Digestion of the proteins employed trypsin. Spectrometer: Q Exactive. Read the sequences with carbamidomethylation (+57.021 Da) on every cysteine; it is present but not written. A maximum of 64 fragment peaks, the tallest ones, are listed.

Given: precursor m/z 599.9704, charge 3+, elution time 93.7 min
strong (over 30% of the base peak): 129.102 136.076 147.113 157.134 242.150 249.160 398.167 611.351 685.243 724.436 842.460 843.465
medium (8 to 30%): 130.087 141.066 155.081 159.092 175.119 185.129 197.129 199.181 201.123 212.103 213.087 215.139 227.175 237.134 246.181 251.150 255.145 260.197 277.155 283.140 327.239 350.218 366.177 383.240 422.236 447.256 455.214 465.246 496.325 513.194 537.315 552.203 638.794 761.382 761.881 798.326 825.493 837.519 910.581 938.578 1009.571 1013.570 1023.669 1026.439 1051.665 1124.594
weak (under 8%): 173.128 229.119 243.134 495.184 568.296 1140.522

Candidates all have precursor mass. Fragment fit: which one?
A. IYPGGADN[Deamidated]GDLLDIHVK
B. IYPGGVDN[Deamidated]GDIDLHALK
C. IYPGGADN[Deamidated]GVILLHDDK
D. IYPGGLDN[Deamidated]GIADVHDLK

A, namely IYPGGADN[Deamidated]GDLLDIHVK.

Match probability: 98%
Explained peaks:
129.102 → y1-H2O
130.087 → y1-NH3
136.076 → immonium Y
147.113 → y1
212.103 → int(PGG)
246.181 → y2
249.160 → a2
277.155 → b2
283.140 → int(PGGA)
350.218 → int(IHV)
366.177 → int(DIH)
383.240 → y3
398.167 → int(PGGAD)
465.246 → int(DIHV)
496.325 → y4
513.194 → int(PGGADN[Deamidated])
611.351 → y5
724.436 → y6
761.382 → y15 2+
761.881 → y15 2+ isotope
837.519 → y7
1009.571 → y9
1124.594 → y10